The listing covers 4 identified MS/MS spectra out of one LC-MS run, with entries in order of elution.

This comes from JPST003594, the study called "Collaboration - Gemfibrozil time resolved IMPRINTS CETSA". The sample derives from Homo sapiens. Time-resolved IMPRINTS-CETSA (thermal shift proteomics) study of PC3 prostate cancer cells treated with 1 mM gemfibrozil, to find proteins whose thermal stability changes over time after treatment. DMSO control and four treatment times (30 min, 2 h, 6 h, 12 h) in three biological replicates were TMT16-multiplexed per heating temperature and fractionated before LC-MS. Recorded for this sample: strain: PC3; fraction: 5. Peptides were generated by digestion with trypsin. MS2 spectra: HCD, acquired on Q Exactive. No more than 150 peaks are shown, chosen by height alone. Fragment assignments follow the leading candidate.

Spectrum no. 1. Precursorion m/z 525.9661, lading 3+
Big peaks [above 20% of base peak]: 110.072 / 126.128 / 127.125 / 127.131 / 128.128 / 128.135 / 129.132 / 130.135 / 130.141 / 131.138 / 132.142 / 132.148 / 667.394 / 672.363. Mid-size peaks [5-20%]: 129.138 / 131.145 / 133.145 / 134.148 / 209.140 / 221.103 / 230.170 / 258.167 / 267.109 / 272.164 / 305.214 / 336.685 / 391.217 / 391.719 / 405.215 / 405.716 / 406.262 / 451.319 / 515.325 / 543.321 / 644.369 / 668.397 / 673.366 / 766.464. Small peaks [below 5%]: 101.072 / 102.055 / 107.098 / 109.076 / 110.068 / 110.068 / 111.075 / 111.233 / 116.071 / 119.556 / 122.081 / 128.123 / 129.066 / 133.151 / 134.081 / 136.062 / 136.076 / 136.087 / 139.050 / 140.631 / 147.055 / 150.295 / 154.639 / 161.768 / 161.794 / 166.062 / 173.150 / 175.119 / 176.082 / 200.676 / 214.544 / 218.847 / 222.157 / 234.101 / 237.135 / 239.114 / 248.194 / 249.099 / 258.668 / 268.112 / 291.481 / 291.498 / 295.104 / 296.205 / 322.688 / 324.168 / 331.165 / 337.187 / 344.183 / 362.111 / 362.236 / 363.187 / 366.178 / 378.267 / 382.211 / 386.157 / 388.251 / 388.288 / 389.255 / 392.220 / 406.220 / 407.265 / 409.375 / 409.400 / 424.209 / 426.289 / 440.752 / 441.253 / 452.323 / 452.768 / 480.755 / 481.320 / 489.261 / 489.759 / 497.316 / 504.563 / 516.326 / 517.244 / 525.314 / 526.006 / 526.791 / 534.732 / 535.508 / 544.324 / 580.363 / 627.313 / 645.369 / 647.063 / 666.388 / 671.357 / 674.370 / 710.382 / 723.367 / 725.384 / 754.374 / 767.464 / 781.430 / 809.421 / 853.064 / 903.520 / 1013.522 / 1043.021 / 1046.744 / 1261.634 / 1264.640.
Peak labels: 102.055 = immonium E | 110.072 = immonium H | 111.075 = immonium H+i | 126.128 = reporter | 127.125 = reporter | 127.131 = reporter | 128.123 = reporter | 128.128 = reporter | 128.135 = reporter | 129.132 = reporter | 129.138 = reporter | 130.135 = reporter | 130.141 = reporter | 131.138 = reporter | 131.145 = reporter | 132.142 = reporter | 132.148 = reporter | 133.145 = reporter | 133.151 = reporter | 134.148 = reporter | 209.140 = int(HV-CO) | 237.135 = int(HV) | 239.114 = int(HE-CO) | 249.099 = int(HE-H2O) | 267.109 = int(HE) | 268.112 = int(HE)+i | 272.164 = b2(2+) | 305.214 = cleaved tag | 324.168 = int(HVS) | 336.685 = b3(2+) | 337.187 = b3(2+)+i | 366.178 = int(EHV) | 378.267 = a1 | 405.215 = b4(2+) | 405.716 = b4(2+)+i | 406.220 = b4(2+)+2i | 406.262 = b1 | 407.265 = b1+i | 451.319 = y1 | 452.323 = y1+i | 489.261 = b6-H2O(2+) | 489.759 = b6-H2O(2+)+i | 515.325 = a2 | 516.326 = a2+i | 543.321 = b2 | 544.324 = b2+i | 580.363 = y2 | 644.369 = a3 | 645.369 = a3+i | 667.394 = y3 | 668.397 = y3+i | 672.363 = b3 | 673.366 = b3+i | 674.370 = b3+2i | 766.464 = y4 | 767.464 = y4+i | 781.430 = a4 | 809.421 = b4 | 903.520 = y5
Shortlist:
  [+304.2071]-THEHVSEK[+304.2071] via the M+1 peak | 99%
Molecular formula: C56[13C]14H113N15[15N]4O21
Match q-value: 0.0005
Protein match: Isoform 5 of Calpastatin (CAST, P20810-5)
Taxon: Homo sapiens
Stretches of unproven order: none

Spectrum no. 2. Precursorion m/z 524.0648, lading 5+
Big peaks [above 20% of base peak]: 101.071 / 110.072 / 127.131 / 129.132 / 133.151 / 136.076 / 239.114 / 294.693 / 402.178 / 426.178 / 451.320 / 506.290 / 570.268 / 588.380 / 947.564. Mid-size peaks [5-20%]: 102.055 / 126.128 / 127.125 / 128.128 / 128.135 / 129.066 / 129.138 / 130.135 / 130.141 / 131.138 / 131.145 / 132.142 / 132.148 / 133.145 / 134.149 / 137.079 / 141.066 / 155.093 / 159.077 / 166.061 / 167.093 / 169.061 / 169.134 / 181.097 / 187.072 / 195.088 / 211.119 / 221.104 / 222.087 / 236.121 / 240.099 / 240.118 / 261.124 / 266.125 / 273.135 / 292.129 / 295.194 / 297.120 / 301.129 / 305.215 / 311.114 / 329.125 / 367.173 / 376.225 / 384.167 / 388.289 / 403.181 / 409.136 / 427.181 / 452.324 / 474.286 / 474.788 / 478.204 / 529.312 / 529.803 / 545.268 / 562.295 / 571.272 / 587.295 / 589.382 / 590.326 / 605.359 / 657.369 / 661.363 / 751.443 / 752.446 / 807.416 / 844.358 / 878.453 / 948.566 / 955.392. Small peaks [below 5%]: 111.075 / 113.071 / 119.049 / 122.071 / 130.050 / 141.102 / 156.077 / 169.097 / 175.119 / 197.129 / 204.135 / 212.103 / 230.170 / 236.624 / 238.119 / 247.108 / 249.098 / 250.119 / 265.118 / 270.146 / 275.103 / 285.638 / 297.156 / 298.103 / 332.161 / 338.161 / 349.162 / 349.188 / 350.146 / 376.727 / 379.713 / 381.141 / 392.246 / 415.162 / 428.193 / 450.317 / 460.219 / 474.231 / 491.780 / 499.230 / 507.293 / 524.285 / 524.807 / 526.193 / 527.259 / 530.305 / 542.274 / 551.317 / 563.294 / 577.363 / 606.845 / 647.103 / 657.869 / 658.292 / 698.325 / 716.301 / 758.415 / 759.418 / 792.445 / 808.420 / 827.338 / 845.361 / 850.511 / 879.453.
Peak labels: 101.071 = immonium Q | 102.055 = immonium E | 110.072 = immonium H | 111.075 = immonium H+i | 126.128 = reporter | 127.125 = reporter | 127.131 = reporter | 128.128 = reporter | 128.135 = reporter | 129.132 = reporter | 129.138 = reporter | 130.135 = reporter | 130.141 = reporter | 131.138 = reporter | 131.145 = reporter | 132.142 = reporter | 132.148 = reporter | 133.145 = reporter | 133.151 = reporter | 134.149 = reporter | 136.076 = immonium Y | 137.079 = immonium Y+i | 141.102 = int(PA-CO) | 159.077 = int(GE-CO) | 169.061 = int(GE-H2O) | 169.097 = int(PA) | 169.134 = int(PV-CO) | 187.072 = int(GE) | 197.129 = int(PV) | 211.119 = a2 | 221.104 = b2-H2O | 239.114 = b2 | 240.118 = b2+i | 250.119 = b4(2+) | 261.124 = int(YP) | 266.125 = int(HQ) | 273.135 = int(HY-CO) | 285.638 = b5(2+) | 292.129 = int(YQ) | 294.693 = y2(2+) | 295.194 = y2(2+)+i | 297.156 = int(PAQ) | 301.129 = int(HY) | 305.215 = cleaved tag | 332.161 = int(YPA) | 349.162 = int(QTH-H2O) | 367.173 = int(QTH) | 376.225 = y3(2+) | 376.727 = y3(2+)+i | 384.167 = b3-H2O | 402.178 = b3 | 403.181 = b3+i | 451.320 = y1 | 452.324 = y1+i | 460.219 = int(YPAQ) | 474.286 = y5(2+) | 474.788 = y5(2+)+i | 499.230 = b4 | 529.803 = y6-NH3(2+) | 530.305 = y6-NH3(2+)+i | 542.274 = a5 | 570.268 = b5 | 571.272 = b5+i | 588.380 = y2 | 589.382 = y2+i | 606.845 = y7(2+) | 657.369 = y8(2+) | 657.869 = y8(2+)+i | 698.325 = b6 | 751.443 = y3 | 752.446 = y3+i | 850.511 = y4 | 947.564 = y5 | 948.566 = y5+i
Shortlist:
  THYPAQQGEYQTHQPVYHK[+304.2071] | 99%
Molecular formula: C112[13C]7H171N31[15N]2O34
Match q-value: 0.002
Protein match: BAG family molecular chaperone regulator 3 (BAG3, O95817)
Taxon: Homo sapiens
Stretches of unproven order: T1-H2, Q7-Q11, H13-Q14

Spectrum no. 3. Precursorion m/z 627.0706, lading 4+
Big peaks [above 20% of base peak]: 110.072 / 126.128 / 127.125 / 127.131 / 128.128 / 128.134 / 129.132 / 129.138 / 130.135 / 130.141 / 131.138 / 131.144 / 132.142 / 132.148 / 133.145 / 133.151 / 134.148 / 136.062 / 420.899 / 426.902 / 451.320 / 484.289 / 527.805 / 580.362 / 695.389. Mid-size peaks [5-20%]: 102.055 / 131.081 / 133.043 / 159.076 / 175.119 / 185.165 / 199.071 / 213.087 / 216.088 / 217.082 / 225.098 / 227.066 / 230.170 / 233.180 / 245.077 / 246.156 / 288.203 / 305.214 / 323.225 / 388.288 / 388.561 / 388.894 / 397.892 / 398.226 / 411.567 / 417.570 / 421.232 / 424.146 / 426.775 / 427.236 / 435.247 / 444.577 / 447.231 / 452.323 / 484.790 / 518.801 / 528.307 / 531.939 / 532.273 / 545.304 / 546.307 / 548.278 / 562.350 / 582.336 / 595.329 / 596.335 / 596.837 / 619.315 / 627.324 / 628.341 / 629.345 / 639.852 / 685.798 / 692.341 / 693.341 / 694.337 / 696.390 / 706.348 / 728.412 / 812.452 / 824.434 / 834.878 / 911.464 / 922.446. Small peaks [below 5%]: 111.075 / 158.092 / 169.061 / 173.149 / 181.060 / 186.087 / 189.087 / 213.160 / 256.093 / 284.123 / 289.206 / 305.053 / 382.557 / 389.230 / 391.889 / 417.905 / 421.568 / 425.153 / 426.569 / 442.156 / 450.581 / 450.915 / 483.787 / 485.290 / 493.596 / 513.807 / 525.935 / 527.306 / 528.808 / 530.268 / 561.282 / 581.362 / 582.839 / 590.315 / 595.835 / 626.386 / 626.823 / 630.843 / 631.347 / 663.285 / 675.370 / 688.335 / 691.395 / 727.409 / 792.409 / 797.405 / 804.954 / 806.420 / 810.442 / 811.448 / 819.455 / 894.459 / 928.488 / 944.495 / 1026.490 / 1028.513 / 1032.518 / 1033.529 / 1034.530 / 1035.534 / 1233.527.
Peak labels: 102.055 = immonium E | 110.072 = immonium H | 111.075 = immonium H+i | 126.128 = reporter | 127.125 = reporter | 127.131 = reporter | 128.128 = reporter | 128.134 = reporter | 129.132 = reporter | 129.138 = reporter | 130.135 = reporter | 130.141 = reporter | 131.081 = int(SA-CO) | 131.138 = reporter | 131.144 = reporter | 132.142 = reporter | 132.148 = reporter | 133.145 = reporter | 133.151 = reporter | 134.148 = reporter | 159.076 = int(SA) | 189.087 = int(SE-CO) | 199.071 = int(SE-H2O) | 217.082 = int(SE) | 225.098 = int(SH) | 227.066 = int(ED-H2O) | 245.077 = int(ED) | 305.214 = cleaved tag | 397.892 = b5(3+) | 398.226 = b5(3+)+i | 426.775 = b2(2+) | 426.902 = b6(3+) | 427.236 = b6(3+)+i | 447.231 = y5-H2O(2+) | 450.581 = b7(3+) | 450.915 = b7(3+)+i | 451.320 = y1 | 452.323 = y1+i | 484.289 = b3(2+) | 484.790 = b3(2+)+i | 485.290 = b3(2+)+2i | 493.596 = b8(3+) | 518.801 = b4-H2O(2+) | 527.805 = b4(2+) | 528.307 = b4(2+)+i | 528.808 = b4(2+)+2i | 531.939 = b9(3+) | 532.273 = b9(3+)+i | 562.350 = y2-H2O | 580.362 = y2 | 581.362 = y2+i | 626.823 = precursor(4+) | 630.843 = b6-H2O(2+) | 631.347 = b6-H2O(2+)+i | 639.852 = b6(2+) | 675.370 = b7(2+) | 695.389 = y3 | 696.390 = y3+i | 797.405 = b9(2+) | 806.420 = y4-H2O | 824.434 = y4 | 911.464 = y5 | 1026.490 = y6
Shortlist:
  [+304.2071]-K[+304.2071]DDSHSAEDSEDEK[+304.2071] via the M+1 peak | 99%
Molecular formula: C85[13C]21H169N21[15N]6O41
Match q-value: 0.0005
Protein match: Nuclear ubiquitous casein and cyclin-dependent kinase substrate 1 (NUCKS1, Q9H1E3)
Taxon: Homo sapiens
Stretches of unproven order: K1-D2

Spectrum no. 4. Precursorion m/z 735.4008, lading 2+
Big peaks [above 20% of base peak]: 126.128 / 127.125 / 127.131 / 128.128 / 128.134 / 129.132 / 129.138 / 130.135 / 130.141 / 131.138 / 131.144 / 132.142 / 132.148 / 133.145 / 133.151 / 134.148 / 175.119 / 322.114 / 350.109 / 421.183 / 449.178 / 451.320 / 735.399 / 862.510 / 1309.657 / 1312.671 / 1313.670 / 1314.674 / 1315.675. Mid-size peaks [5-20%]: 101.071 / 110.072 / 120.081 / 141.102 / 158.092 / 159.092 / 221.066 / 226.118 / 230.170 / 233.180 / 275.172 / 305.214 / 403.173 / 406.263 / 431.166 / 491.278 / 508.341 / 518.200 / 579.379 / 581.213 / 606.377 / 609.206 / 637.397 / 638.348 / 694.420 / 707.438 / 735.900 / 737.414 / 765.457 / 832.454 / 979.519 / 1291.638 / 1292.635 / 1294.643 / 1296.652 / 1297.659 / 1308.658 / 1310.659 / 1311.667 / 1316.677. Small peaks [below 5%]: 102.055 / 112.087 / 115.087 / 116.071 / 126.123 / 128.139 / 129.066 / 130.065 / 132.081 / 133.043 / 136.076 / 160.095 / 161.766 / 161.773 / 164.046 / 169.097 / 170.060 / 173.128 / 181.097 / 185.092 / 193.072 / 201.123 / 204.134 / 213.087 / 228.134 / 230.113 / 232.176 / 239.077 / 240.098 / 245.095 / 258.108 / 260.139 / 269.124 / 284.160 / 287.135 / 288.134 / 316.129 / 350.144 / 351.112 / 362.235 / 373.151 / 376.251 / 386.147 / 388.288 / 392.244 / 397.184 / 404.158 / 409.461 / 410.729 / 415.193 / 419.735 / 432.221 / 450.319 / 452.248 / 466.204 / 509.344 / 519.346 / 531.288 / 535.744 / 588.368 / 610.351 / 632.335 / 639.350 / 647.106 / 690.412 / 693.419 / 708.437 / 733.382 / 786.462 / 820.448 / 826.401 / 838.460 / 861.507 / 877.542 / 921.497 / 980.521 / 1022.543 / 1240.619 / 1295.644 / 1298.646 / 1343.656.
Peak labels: 101.071 = immonium Q | 102.055 = immonium E | 112.087 = immonium R-NH3 | 120.081 = immonium F | 126.123 = reporter | 126.128 = reporter | 127.125 = reporter | 127.131 = reporter | 128.128 = reporter | 128.134 = reporter | 128.139 = reporter | 129.132 = reporter | 129.138 = reporter | 130.135 = reporter | 130.141 = reporter | 131.138 = reporter | 131.144 = reporter | 132.142 = reporter | 132.148 = reporter | 133.145 = reporter | 133.151 = reporter | 134.148 = reporter | 158.092 = y1-NH3 | 175.119 = y1 | 287.135 = y2-NH3 | 305.214 = cleaved tag | 362.235 = b1 | 415.193 = y3-NH3 | 432.221 = y3 | 491.278 = b2 | 531.288 = y4 | 610.351 = a3 | 632.335 = y5 | 638.348 = b3 | 639.350 = b3+i | 733.382 = y6 | 735.399 = precursor(2+) | 735.900 = precursor(2+)+i | 737.414 = b4 | 820.448 = b5-H2O | 832.454 = y7 | 838.460 = b5 | 921.497 = b6-H2O | 979.519 = y8 | 980.521 = y8+i
Shortlist:
  [+304.2071]-GEFVTTVQQ[+0.9840]R | 85%
Molecular formula: C58[13C]7H105N15[15N]2O21
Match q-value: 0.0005
Protein match: Malate dehydrogenase, cytoplasmic (MDH1, P40925)
Taxon: Homo sapiens
Stretches of unproven order: Q8-Q9